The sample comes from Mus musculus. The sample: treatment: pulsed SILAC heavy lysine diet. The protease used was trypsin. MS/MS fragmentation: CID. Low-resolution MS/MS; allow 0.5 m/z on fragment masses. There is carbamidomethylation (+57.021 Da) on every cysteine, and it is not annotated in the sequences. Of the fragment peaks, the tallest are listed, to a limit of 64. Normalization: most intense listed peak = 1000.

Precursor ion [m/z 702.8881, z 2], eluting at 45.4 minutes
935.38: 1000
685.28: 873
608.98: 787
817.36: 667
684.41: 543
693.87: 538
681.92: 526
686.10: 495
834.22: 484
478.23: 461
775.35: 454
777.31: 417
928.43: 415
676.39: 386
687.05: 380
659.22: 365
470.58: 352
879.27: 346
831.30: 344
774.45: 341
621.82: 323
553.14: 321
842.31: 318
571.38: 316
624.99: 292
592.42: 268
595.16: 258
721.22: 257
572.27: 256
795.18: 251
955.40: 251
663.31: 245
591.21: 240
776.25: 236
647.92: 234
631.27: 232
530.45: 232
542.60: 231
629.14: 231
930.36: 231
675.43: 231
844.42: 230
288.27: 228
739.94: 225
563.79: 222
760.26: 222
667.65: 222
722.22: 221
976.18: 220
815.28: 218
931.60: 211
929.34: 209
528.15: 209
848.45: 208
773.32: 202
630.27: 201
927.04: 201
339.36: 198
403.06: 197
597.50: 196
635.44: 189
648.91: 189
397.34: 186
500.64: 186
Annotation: {"478.23": "y4", "592.42": "y5", "721.22": "y6", "834.22": "y7", "935.38": "y8", "608.98": "y11^2+", "571.38": "b6", "684.41": "b7", "693.87": "p-H2O^2+"}
Peptide: STPAITLENPDIK[Label:13C(6)]
Conf.: 99%
Mods: a heavy SILAC label on K13 | Chemical formula: C55[13C]6H103N15O22 | Mass error: +0.9 ppm | Share of listed intensity explained: 23% | Protein match: NADH-cytochrome b5 reductase 3 (Cyb5r3, Q9DCN2) | Position in protein: 30-42 | Taxon: Mus musculus | Order taken from the database: S1-T2, P3-I5, P10-K13